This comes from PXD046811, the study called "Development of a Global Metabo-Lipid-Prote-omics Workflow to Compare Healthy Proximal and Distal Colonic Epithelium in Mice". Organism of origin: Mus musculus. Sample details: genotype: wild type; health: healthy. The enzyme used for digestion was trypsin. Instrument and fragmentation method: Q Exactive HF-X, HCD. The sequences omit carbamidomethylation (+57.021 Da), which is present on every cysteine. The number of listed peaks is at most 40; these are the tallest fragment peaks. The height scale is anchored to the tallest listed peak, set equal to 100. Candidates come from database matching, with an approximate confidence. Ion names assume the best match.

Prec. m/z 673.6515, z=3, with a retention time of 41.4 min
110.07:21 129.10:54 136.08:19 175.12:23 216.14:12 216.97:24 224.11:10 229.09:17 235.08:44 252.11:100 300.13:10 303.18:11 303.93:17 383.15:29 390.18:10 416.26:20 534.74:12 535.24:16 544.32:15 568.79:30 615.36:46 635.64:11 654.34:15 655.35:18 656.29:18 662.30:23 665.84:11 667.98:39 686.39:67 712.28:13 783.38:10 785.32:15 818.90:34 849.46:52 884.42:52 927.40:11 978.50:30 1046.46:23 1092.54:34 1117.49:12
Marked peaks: immonium H = 110.07, immonium Y = 136.08, y1 = 175.12, internal SK = 216.14, a2 = 224.11, b2-NH3 = 235.08, b2 = 252.11, y2 = 303.18, b3 = 383.15, y3 = 416.26, y4 = 544.32, y5 = 615.36, y16+++ = 635.64, y11++ = 654.34, precursor-NH3+++ = 667.98, y6 = 686.39, b6 = 712.28, y13++ = 783.38, y14++ = 818.90, y7 = 849.46, y15++ = 884.42, b8 = 927.40, y8 = 978.50, y9 = 1092.54
First choice: NHMAEESKNEYAAQLQR - 99%
Modifications: none | Elemental formula: C83H131N27O30S | Share of listed intensity explained: 70% | Bond coverage: 14 of 16 | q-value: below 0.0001 | Protein match: Cdc42-interacting protein 4 (Trip10, Q8CJ53)